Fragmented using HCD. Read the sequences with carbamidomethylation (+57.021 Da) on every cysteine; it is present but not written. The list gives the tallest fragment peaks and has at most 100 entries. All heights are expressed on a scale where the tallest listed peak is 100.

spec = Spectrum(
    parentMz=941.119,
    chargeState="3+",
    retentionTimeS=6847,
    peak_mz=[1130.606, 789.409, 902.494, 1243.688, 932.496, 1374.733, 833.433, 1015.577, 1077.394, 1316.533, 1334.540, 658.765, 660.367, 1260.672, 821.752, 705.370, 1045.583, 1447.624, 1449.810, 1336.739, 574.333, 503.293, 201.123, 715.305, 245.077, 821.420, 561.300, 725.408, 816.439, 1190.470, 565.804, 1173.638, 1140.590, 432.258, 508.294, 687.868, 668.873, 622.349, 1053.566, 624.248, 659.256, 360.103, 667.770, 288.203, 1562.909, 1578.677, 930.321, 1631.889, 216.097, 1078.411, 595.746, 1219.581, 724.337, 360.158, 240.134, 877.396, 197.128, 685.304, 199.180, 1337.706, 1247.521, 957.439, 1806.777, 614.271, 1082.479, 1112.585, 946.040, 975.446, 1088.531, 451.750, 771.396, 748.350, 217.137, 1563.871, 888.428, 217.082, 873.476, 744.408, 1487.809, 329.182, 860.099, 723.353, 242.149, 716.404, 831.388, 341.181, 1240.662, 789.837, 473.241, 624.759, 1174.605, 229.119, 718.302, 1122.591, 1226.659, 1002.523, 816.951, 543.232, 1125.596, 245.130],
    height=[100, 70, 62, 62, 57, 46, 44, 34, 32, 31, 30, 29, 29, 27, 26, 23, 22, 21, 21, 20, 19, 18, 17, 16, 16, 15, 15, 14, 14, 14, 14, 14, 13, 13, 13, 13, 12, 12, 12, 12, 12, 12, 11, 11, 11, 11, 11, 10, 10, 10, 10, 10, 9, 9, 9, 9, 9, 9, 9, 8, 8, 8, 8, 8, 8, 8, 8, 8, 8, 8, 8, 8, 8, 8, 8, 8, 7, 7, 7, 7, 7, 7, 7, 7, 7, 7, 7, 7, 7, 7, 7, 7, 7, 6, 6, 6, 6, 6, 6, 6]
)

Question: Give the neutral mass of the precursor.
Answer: Mass (neutral) 2820.335 Da, computed as (m/z − 1.00728) × 3.

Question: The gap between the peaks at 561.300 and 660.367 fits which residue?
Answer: The peaks are 99.067 apart, matching valine (V) with residue mass 99.068.

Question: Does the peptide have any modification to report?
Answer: None.

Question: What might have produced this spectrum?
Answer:
  DEDPDKDDFLGSLMIDLIEVEKER	0.99

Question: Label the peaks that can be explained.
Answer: 201.123 -> internal-SL, 217.082 -> a2, 217.137 -> internal-LM-CO, 229.119 -> internal-ID, 245.077 -> b2, 245.130 -> internal-LM, 341.181 -> internal-PDK, 360.103 -> b3, 360.158 -> internal-MID, 432.258 -> y3, 451.750 -> y7 2+, 473.241 -> internal-LMID, 508.294 -> y8 2+, 561.300 -> y4, 565.804 -> y9 2+, 595.746 -> b10 2+, 622.349 -> y10 2+, 658.765 -> b12-H2O 2+, 659.256 -> b12-NH3 2+, 660.367 -> y5, 667.770 -> b12 2+, 687.868 -> y11 2+, 715.305 -> b13-H2O 2+, 718.302 -> internal-PDKDDF, 744.408 -> y12 2+, 771.396 -> y6-H2O, 789.409 -> y6, 789.837 -> b14 2+, 816.439 -> y14 2+, 821.420 -> y21 3+, 821.752 -> y21 3+ isotope, 902.494 -> y7, 930.321 -> b8, 1015.577 -> y8, 1077.394 -> b9, 1112.585 -> y9-H2O, 1125.596 -> y19 2+, 1130.606 -> y9, 1190.470 -> b10, 1226.659 -> y10-NH3, 1243.688 -> y10, 1247.521 -> b11, 1316.533 -> b12-H2O, 1334.540 -> b12, 1374.733 -> y11, 1447.624 -> b13, 1487.809 -> y12, 1578.677 -> b14, 1806.777 -> b16